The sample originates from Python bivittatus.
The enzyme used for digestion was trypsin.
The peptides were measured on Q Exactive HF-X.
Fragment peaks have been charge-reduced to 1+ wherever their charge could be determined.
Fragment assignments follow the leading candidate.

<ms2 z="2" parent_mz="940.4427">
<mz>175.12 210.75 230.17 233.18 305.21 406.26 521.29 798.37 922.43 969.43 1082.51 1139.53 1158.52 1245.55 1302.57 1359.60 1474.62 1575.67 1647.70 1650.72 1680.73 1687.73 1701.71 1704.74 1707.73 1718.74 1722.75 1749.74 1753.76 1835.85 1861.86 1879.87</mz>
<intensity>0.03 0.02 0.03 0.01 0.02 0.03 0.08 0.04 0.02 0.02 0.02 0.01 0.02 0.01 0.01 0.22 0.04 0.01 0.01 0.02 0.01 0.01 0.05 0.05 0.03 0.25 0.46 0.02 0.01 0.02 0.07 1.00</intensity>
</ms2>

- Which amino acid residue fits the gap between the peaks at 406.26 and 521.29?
  Taking the difference yields 115.03, in agreement with aspartate (D), residue mass 115.03.

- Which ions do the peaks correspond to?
  175.12 is y1 +R; 798.37 is y7; 1158.52 is y10 +SC[Carbamidomethyl]I; 1245.55 is y11 +S; 1302.57 is y12 +G; 1359.60 is y13 +G; 1474.62 is y14 +D; 406.26 is b1 +[TMTpro]-T; 521.29 is b2 +D; 969.43 is b7; 1082.51 is b8 +I; 1139.53 is b9 +G; 1879.87 is precursor; 305.21 is tag ion

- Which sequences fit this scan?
  [TMTpro]-TDGGSSC[Carbamidomethyl]IGSTQSYR (99%)

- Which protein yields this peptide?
  Papilin (PAPLN, A0A9F2QUW0), residues 59 to 73.

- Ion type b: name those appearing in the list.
  b1, b2, b7, b8 and b9.